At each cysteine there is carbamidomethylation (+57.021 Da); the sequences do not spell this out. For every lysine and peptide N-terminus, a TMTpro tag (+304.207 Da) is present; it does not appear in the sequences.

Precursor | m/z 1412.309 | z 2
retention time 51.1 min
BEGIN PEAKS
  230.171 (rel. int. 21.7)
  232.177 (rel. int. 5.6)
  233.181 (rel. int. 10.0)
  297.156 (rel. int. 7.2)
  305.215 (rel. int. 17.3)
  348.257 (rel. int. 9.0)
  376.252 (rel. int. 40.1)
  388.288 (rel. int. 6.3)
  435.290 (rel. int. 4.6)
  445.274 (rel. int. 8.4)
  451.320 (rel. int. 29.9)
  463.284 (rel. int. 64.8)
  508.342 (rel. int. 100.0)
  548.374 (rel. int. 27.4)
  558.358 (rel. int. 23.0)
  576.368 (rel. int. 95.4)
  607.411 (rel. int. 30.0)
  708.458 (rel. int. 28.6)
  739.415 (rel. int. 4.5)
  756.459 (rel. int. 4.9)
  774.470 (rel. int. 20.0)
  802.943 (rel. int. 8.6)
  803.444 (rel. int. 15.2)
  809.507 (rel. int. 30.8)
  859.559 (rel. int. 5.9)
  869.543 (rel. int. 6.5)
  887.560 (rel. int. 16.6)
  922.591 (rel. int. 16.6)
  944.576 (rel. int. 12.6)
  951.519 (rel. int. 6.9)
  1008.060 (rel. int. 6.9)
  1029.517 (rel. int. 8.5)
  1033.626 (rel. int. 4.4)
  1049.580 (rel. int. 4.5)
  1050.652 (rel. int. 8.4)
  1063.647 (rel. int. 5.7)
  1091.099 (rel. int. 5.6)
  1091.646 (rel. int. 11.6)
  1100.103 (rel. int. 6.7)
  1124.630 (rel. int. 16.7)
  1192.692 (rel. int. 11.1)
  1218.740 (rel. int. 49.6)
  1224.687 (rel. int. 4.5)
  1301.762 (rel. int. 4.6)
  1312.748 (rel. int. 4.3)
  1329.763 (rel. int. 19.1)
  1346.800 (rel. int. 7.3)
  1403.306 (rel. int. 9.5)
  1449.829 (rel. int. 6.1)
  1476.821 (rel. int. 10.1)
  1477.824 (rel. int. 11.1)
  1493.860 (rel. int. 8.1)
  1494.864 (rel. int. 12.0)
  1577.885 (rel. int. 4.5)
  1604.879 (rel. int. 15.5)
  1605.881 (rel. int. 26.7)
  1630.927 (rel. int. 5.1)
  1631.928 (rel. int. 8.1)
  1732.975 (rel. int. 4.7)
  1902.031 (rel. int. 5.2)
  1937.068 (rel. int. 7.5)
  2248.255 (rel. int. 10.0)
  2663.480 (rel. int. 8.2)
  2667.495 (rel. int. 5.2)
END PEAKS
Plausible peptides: {"ASLPTLGFTHFQ(+0.98)PAQLTTVGK": "40%", "ASLPTLGFTHFQPAQLTTVGK via the M+1 peak": "35%"}
Measured neutral mass: 2822.603 Da
Peak annotations under the best match: PAQ internal at 297.16 | intact tag at 305.22 | a1 at 348.26 | b1 at 376.25 | a2 at 435.29 | b2-H2O at 445.27 | y1 at 451.32 | b2 at 463.28 | y2 at 508.34 | a3 at 548.37 | b3-H2O at 558.36 | b3 at 576.37 | y3 at 607.41 | y4 at 708.46 | y11-NH3++ at 739.42 | b5-H2O at 756.46 | b5 at 774.47 | b12++ at 803.44 | y5 at 809.51 | a6 at 859.56 | b6-H2O at 869.54 | b6 at 887.56 | y6 at 922.59 | b7 at 944.58 | b15++ at 951.52 | b16++ at 1008.06 | y7-NH3 at 1033.63 | b17-H2O++ at 1049.58 | y7 at 1050.65 | a8 at 1063.65 | b8 at 1091.65 | b18-H2O++ at 1100.10 | y18++ at 1124.63 | b9 at 1192.69 | y9 at 1218.74 | y20++ at 1224.69 | a10 at 1301.76 | b10 at 1329.76 | prec-H2O++ at 1403.31 | b11 at 1476.82 | y11-NH3 at 1477.82 | y11 at 1494.86 | b12 at 1605.88 | y12 at 1631.93 | y13 at 1732.98 | b15 at 1902.03 | y15 at 1937.07 | y18 at 2248.26

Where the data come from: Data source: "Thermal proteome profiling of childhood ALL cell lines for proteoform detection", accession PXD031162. Sampled organism(s): Homo sapiens. Sample details: material: cells; health: childhood B cell precursor acute lymphoblastic leukemia; extract: soluble protein after heat treatment; fraction: 56. The peptides result from digestion with trypsin. Data were collected with HCD fragmentation on Q Exactive HF.